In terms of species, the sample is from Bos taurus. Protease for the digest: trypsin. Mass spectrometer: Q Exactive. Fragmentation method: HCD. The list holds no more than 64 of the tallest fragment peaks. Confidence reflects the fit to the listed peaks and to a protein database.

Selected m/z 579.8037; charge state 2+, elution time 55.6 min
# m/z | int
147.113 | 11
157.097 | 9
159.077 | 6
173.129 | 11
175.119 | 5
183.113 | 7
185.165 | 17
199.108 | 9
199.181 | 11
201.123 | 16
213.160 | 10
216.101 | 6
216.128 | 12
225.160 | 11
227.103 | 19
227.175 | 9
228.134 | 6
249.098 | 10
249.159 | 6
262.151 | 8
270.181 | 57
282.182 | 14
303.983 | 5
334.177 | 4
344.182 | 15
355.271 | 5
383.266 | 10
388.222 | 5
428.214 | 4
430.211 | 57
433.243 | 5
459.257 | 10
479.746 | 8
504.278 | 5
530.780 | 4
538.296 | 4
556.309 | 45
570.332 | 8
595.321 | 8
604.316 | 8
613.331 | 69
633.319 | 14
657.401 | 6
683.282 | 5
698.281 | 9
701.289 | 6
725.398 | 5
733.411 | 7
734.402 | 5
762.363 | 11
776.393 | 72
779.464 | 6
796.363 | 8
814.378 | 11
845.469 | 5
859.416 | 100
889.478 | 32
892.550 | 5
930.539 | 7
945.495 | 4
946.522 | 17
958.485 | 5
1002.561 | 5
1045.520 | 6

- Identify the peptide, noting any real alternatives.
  {"LSVPEELESR": "99%"}

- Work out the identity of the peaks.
  173.129 a2 | 175.119 y1 | 183.113 b2-H2O | 201.123 b2 | 262.151 y2 | 282.182 b3-H2O | 430.211 y7 2+ | 479.746 y8 2+ | 504.278 y4 | 633.319 y5 | 762.363 y6 | 859.416 y7 | 958.485 y8 | 1045.520 y9

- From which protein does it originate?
  Golgin A2 (GOLGA2, A0A3Q1LTM9), residues 755 to 764.

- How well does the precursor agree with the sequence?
  Compared with the calculated m/z (579.8037), the error amounts to 0.0 ppm.

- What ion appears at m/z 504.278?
  m/z 504.278 represents y4, namely the last 4 residues (LESR), charge 1+.